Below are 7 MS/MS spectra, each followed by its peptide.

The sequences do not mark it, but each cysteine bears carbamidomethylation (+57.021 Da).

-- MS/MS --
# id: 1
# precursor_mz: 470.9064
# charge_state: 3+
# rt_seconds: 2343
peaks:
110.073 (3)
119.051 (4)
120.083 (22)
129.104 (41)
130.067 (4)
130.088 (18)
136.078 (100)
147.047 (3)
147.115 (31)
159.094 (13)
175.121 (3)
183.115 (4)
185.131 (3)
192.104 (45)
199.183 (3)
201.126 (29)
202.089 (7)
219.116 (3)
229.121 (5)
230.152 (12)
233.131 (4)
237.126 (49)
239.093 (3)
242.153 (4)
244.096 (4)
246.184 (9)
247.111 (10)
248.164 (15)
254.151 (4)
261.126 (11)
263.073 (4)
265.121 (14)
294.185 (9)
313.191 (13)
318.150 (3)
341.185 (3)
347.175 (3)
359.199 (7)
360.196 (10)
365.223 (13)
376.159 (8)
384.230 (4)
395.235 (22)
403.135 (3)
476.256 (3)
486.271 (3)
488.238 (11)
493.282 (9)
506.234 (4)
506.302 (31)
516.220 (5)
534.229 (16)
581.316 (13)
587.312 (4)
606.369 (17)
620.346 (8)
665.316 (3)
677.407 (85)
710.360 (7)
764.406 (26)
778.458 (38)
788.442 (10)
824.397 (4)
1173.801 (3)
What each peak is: {"y1 +K": 147.12, "y2 +V": 246.18, "y4 +PY": 506.30, "y5 +N": 620.35, "y7 +SG": 764.41, "b2 +M[+15.9949]D": 263.07, "b3 +I": 376.16, "b5 +TG": 534.23, "y1-H2O": 129.10, "y1-NH3": 130.09, "b5-H2O": 516.22, "a5": 506.23, "internal PYV": 360.20, "immonium Y": 136.08}
Ranking:
1) M[+15.9949]DITGLSGNPYVK: 98%
Probably co-isolated: TKEEVNEWFTK [z=3] - b2 230.15, y2 248.16, b3 359.20, y3 395.24, b4 488.24, y4 581.32, b5 587.31, y5 710.36

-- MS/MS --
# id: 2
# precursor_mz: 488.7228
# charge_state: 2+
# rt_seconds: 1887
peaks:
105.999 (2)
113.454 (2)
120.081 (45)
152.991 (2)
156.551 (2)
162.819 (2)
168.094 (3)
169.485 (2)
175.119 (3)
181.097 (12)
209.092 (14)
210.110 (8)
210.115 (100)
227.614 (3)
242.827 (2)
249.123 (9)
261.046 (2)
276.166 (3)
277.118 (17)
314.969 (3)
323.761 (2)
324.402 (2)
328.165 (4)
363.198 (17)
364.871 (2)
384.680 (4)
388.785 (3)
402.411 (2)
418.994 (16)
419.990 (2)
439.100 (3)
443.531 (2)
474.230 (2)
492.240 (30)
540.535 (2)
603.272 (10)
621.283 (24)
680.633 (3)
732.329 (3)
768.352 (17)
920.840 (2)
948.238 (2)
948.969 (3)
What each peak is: {"y1 +R": 175.12, "y2 +T": 276.17, "y3 +S": 363.20, "y4 +E": 492.24, "y5 +E": 621.28, "y6 +F": 768.35, "y6(2+)": 384.68, "b2 +[-17.0265]-QP": 209.09, "y4-H2O": 474.23, "y5-H2O": 603.27, "a2": 181.10, "a3": 328.17, "internal FE-CO": 249.12, "internal FE": 277.12, "immonium F": 120.08}
Ranking:
1) [-17.0265]-QPFEESTR: 99%

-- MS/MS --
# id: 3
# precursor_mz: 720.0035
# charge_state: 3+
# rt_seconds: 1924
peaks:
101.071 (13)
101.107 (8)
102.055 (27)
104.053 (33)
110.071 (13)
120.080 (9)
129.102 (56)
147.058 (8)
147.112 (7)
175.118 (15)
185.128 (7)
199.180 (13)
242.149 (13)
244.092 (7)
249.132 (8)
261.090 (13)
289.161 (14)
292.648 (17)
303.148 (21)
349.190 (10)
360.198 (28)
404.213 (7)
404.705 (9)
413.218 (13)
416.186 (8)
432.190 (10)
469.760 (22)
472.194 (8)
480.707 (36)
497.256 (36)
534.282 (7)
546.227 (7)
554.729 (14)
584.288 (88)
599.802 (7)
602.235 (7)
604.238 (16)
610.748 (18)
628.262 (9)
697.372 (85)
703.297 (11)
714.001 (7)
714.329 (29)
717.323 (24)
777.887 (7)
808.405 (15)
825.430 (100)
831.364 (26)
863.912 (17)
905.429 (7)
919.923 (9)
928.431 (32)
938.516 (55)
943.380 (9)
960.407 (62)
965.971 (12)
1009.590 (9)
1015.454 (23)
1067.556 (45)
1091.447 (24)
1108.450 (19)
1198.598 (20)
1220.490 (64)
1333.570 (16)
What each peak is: {"y1 +R": 175.12, "y2 +N": 289.16, "y3 +A": 360.20, "y4 +H": 497.26, "y4(2+)": 249.13, "y5 +S": 584.29, "y5(2+)": 292.65, "y6 +L": 697.37, "y6(2+)": 349.19, "y7 +Q": 825.43, "y7(2+)": 413.22, "y8 +I": 938.52, "y8(2+)": 469.76, "y9 +E": 1067.56, "y9(2+)": 534.28, "y10 +M": 1198.60, "y10(2+)": 599.80, "y13(2+) +LNE": 777.89, "y15(2+) +GD": 863.91, "y16(2+) +E": 928.43, "b2 +[+43.0058]-KM": 303.15, "b3 +E": 432.19, "b5 +GD": 604.24, "b6 +L": 717.32, "b7 +N": 831.36, "b7(2+)": 416.19, "b8 +E": 960.41, "b8(2+)": 480.71, "b9 +M": 1091.45, "b9(2+)": 546.23, "b10 +E": 1220.49, "b10(2+)": 610.75, "b11 +I": 1333.57, "y7-NH3": 808.41, "y7-H2O(2+)": 404.21, "y7-NH3(2+)": 404.71, "y16-NH3(2+)": 919.92, "b8-NH3": 943.38, "b10-NH3(2+)": 602.24, "precursor-H2O(3+)": 714.00, "precursor-NH3(3+)": 714.33, "internal IQ": 242.15, "internal NE": 244.09, "internal ME": 261.09, "immonium Q": 101.07, "immonium K": 101.11, "immonium E": 102.06, "immonium M": 104.05, "immonium H": 110.07}
Ranking:
1) [+43.0058]-KMEGDLNEMEIQLSHANR: 99%

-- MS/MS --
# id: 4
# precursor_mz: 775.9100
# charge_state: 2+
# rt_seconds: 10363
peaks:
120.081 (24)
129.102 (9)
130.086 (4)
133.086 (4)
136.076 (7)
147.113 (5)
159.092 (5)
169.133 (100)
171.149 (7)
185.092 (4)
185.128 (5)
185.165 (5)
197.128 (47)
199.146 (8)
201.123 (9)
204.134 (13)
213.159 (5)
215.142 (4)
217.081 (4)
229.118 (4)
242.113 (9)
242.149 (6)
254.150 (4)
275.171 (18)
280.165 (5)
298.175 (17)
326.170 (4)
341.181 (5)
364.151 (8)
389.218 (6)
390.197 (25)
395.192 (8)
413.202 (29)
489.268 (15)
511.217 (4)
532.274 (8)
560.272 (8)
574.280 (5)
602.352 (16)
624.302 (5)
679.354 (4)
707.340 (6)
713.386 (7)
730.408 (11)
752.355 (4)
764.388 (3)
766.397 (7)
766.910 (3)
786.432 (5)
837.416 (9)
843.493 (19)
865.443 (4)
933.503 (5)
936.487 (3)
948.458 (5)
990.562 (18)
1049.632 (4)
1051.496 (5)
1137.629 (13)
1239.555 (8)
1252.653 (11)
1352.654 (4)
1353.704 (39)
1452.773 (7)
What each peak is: {"y1 +K": 147.11, "y2 +G": 204.13, "y3 +A": 275.17, "y4 +D": 390.20, "y5 +V": 489.27, "y6 +L": 602.35, "y7 +Q": 730.41, "y8 +L": 843.49, "y9 +F": 990.56, "y10 +F": 1137.63, "y11 +D": 1252.65, "y12 +T": 1353.70, "y13 +V": 1452.77, "b2 +PV": 197.13, "b3 +T": 298.18, "b4 +D": 413.20, "b5 +F": 560.27, "b6 +F": 707.34, "y1-H2O": 129.10, "y1-NH3": 130.09, "y7-NH3": 713.39, "b3-H2O": 280.17, "b4-H2O": 395.19, "a2": 169.13, "a5": 532.27, "precursor-NH3(2+)": 766.91, "internal LV-CO": 185.17, "internal VT": 201.12, "internal LV": 213.16, "internal TD": 217.08, "internal LQ": 242.15, "internal TDF": 364.15, "internal FLQ": 389.22, "internal TDFF": 511.22, "immonium F": 120.08}
Ranking:
1) PVTDFFLQLVDAGK isolated at M+1: 90%

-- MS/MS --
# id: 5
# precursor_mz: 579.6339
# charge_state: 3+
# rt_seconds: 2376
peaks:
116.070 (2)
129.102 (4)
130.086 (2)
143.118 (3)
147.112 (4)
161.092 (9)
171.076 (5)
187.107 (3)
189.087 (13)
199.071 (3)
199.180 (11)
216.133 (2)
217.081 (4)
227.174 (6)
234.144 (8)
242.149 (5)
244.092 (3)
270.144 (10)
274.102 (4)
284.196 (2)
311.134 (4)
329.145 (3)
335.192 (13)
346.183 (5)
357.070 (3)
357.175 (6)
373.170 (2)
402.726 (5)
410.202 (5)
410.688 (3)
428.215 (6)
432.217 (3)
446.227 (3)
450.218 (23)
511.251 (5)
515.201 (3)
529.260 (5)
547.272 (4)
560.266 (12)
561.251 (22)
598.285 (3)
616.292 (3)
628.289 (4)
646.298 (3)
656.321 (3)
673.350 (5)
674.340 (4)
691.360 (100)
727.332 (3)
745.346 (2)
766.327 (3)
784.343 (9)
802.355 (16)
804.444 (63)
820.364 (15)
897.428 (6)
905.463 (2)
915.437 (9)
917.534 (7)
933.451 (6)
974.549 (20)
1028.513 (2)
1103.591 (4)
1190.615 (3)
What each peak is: {"y1 +K": 147.11, "y2 +S": 234.14, "y3 +T": 335.19, "y4 +D": 450.22, "y6 +LQ": 691.36, "y6(2+)": 346.18, "y7 +L": 804.44, "y7(2+)": 402.73, "y8 +L": 917.53, "y9 +G": 974.55, "y10 +E": 1103.59, "y11 +S": 1190.62, "b2 +TS": 189.09, "b5 +VSA": 446.23, "b6 +T": 547.27, "b9 +SEG": 820.36, "b10 +L": 933.45, "y1-H2O": 129.10, "y1-NH3": 130.09, "y2-H2O": 216.13, "y5-H2O": 560.27, "y5-NH3": 561.25, "y6-H2O": 673.35, "y6-NH3": 674.34, "b2-H2O": 171.08, "b3-H2O": 270.14, "b4-H2O": 357.18, "b5-H2O": 428.22, "b6-H2O": 529.26, "b7-H2O": 616.29, "b9-H2O": 802.36, "b10-H2O": 915.44, "b11-H2O": 1028.51, "a2": 161.09, "internal SV": 187.11, "internal SE-H2O": 199.07, "internal LL-CO": 199.18, "internal SE": 217.08, "internal LL": 227.17, "internal LQ": 242.15, "internal QD": 244.09, "internal SEG": 274.10, "internal GLL": 284.20}
Ranking:
1) TSVSATSEGLLLQDTSK: 99%

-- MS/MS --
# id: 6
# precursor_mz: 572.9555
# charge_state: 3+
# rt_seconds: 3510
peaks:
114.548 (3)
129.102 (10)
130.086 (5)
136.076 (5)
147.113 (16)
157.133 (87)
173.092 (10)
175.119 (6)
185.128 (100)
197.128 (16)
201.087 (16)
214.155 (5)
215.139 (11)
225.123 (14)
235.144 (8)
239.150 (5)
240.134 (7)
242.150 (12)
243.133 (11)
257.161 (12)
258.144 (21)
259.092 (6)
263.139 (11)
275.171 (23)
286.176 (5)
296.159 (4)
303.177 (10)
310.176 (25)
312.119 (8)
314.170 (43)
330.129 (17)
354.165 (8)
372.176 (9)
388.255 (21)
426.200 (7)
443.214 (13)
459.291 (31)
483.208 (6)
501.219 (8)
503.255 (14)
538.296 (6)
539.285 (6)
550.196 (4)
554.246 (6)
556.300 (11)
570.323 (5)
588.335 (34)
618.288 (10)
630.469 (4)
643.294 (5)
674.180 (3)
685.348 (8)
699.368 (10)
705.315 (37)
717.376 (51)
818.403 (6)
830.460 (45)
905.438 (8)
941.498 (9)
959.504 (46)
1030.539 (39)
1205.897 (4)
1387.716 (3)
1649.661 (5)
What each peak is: {"y1 +K": 147.11, "y2 +Q": 275.17, "y3 +L": 388.26, "y4 +A": 459.29, "y5 +E": 588.34, "y6 +E": 717.38, "y7 +L": 830.46, "y8 +E": 959.50, "y9 +A": 1030.54, "y1-H2O": 129.10, "y1-NH3": 130.09, "y2-H2O": 257.16, "y2-NH3": 258.14, "y5-H2O": 570.32, "y6-H2O": 699.37, "y8-H2O": 941.50, "b3-NH3": 354.17, "internal AEL-H2O": 296.16, "internal EEA-H2O": 312.12, "internal AEL": 314.17, "internal EEA": 330.13, "internal ELE": 372.18, "internal AELE": 443.21, "internal ELEE": 501.22}
Ranking:
1) [+42.0106]-EKARCAELEEALQK: 95%

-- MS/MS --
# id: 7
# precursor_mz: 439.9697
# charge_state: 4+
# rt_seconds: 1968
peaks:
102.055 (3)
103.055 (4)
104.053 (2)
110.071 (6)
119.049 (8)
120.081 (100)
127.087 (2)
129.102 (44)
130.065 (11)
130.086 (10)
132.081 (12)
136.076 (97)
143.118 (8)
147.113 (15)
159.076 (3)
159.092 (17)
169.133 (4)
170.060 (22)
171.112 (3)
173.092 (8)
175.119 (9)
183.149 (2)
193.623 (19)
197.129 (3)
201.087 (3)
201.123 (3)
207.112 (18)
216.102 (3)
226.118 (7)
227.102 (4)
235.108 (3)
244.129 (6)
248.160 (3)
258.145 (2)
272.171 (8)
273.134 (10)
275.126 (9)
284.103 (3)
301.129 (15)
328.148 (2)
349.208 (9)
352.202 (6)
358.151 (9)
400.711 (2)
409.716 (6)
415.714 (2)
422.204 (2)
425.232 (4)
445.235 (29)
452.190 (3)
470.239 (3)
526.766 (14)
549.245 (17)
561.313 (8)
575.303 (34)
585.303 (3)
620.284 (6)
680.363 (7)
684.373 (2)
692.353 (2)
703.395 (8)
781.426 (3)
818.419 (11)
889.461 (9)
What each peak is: {"y1 +K": 147.11, "y2 +T": 248.16, "y3 +T": 349.21, "y5 +PE": 575.30, "y6 +K": 703.40, "y6(2+)": 352.20, "y7 +D": 818.42, "y7(2+)": 409.72, "y8 +A": 889.46, "y8(2+)": 445.24, "y9(2+) +Y": 526.77, "b2 +NW": 301.13, "b3 +G": 358.15, "y1-H2O": 129.10, "y1-NH3": 130.09, "y7-H2O(2+)": 400.71, "b2-NH3": 284.10, "a2": 273.13, "internal GL-CO": 143.12, "internal GL": 171.11, "internal LS": 201.12, "internal SF-CO": 207.11, "internal PE": 227.10, "internal SF": 235.11, "internal DK": 244.13, "internal GLS": 258.15, "internal PET": 328.15, "immonium E": 102.06, "immonium F": 120.08, "immonium Y": 136.08, "immonium W": 159.09}
Ranking:
1) NWGLSFYADKPETTK: 99%

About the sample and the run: The analysed material came from Homo sapiens. The digesting enzyme was trypsin. How were the ions fragmented? By HCD.